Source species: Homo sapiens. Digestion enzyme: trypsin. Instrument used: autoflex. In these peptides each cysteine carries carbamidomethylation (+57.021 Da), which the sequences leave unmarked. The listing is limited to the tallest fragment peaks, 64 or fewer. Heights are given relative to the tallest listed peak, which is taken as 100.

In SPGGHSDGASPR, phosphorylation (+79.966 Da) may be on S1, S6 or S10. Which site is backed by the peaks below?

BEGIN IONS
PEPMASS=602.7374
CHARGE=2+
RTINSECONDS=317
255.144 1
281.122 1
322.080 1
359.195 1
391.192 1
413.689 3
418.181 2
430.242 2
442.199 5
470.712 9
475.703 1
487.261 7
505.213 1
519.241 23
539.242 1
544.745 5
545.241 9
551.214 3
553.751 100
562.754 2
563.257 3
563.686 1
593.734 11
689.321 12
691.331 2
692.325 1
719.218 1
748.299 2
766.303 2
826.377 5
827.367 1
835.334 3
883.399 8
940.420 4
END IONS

The position is S1, as in S(+79.97)PGGHSDGASPR. Modification at S1 explains y10++ at 470.712, y11++ at 519.241 and y7 at 689.321; modification at S6 does not. The modification must be on S1, not on S10, to fit y10++ at 470.712, y11++ at 519.241 and y7 at 689.321.

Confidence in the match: 0.99
Fragment matches: y2-NH3 = 255.14 | b4-H3PO4 = 281.12 | b3 = 322.08 | y8++ = 413.69 | b5-H3PO4 = 418.18 | y4 = 430.24 | y9++ = 442.20 | y10++ = 470.71 | y5 = 487.26 | b6-H3PO4 = 505.21 | y11++ = 519.24 | precursor-H3PO4++ = 553.75 | precursor-H2O++ = 593.73 | y7 = 689.32 | b9-H3PO4 = 748.30 | y8 = 826.38 | b10-H3PO4 = 835.33 | y9 = 883.40 | y10 = 940.42